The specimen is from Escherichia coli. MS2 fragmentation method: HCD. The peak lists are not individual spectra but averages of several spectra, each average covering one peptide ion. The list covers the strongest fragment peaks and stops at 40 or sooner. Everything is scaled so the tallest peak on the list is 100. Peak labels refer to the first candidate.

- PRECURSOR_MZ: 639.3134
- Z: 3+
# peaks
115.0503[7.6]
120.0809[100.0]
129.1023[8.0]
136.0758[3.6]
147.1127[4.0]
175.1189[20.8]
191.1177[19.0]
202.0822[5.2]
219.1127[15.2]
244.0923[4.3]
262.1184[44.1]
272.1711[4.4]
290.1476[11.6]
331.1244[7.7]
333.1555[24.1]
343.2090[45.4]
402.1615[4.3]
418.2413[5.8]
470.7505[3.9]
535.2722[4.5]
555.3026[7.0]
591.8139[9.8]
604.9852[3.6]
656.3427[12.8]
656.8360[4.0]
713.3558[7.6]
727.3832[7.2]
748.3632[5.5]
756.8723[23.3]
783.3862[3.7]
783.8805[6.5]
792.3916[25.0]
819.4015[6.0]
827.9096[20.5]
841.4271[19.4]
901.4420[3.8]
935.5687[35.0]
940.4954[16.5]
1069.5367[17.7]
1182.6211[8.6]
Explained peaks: 120.08 immonium F, 262.12 b2, 792.39 y14 2+, 333.16 b3, 756.87 y13 2+, 175.12 y1, 827.91 y15 2+, 841.43 y7, 191.12 internal FA-CO, 1069.54 y9, 940.50 y8, 219.11 internal FA, 656.34 y5, 290.15 y2, 591.81 y10 2+, 1182.62 y10, 331.12 internal SNE, 115.05 b1, 713.36 y12 2+, 727.38 y6, 555.30 y4, 783.88 y14-NH3 2+, 819.40 y15-NH3 2+, 418.24 y3, 748.36 y13-NH3 2+, 202.08 internal SN, 535.27 y9 2+, 244.09 internal NE, 402.16 internal ASNE, 470.75 y8 2+, 901.44 y16 2+, 783.39 y14-H2O 2+
Peptide call: (+43.01)-AFAASNELEVNATHKDR
How sure: very strong
Mods: carbamylation on the N-terminus; Share of listed intensity explained: 82%; From protein: Aconitate hydratase A (acnA, P25516); Taxon: Escherichia coli